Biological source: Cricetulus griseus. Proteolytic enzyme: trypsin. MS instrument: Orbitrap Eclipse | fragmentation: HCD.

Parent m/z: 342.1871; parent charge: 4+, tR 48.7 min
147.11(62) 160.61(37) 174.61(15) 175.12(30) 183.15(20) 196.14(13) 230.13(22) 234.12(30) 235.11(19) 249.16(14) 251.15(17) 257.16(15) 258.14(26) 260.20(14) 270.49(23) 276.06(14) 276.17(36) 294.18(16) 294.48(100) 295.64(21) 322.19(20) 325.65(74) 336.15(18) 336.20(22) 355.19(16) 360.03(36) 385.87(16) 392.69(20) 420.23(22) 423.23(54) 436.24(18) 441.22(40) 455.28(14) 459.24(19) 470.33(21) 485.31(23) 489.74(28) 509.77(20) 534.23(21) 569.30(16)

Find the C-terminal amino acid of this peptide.
Lysine, symbol K.

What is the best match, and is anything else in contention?
PLHFDRDPLQK 99%

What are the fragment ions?
147.11 is y1, 174.61 is b3 2+, 183.15 is a2, 257.16 is y2-H2O, 258.14 is y2-NH3, 294.48 is b7 3+, 385.87 is y9 3+, 436.24 is y7 2+, 441.22 is b7 2+, 485.31 is y4, 489.74 is b8 2+, 509.77 is y8 2+, 534.23 is internal FDRD

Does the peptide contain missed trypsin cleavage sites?
1; cleavage was missed after R6.

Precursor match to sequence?
-0.6 ppm, based on a calculated m/z of 342.1873.